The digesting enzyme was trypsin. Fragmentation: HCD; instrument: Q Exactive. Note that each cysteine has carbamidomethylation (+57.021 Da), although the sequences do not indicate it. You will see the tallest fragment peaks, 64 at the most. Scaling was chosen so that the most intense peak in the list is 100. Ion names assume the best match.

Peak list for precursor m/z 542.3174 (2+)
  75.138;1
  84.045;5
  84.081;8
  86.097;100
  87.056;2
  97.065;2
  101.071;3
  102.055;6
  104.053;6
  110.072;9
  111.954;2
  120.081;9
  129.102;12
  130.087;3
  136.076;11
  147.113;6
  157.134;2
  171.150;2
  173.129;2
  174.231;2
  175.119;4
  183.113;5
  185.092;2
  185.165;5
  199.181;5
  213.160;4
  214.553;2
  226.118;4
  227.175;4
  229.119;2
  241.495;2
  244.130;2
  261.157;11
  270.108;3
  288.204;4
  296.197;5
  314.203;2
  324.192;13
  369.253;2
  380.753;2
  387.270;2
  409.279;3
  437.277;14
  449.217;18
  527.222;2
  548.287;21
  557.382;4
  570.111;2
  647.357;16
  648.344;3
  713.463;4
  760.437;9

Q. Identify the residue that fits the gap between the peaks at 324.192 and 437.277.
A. A residue mass of 113.084, that of leucine or isoleucine (L/I), matches the observed gap of 113.085.

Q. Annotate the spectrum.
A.
- y1+, 147.113
- y2+, 261.157
- y4+, 449.217
- y5+, 548.287
- y6+, 647.357
- y7+, 760.437
- b3+, 324.192
- b4+, 437.277
- y1-H2O+, 129.102
- y1-NH3+, 130.087
- y2-NH3+, 244.130
- a1+, 84.045
- a2+, 183.113
- a3+, 296.197
- a4+, 409.279
- internal VI-CO, 185.165
- internal IL-CO, 199.181
- internal VI, 213.160
- internal IL, 227.175
- internal LVVG, 369.253
- immonium K-NH3, 84.081
- immonium L/I, 86.097
- immonium N, 87.056
- immonium Q, 101.071
- immonium M, 104.053

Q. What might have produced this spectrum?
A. (-17.03)-QVILVVGMNK
P(correct): 0.99
Alternatives: none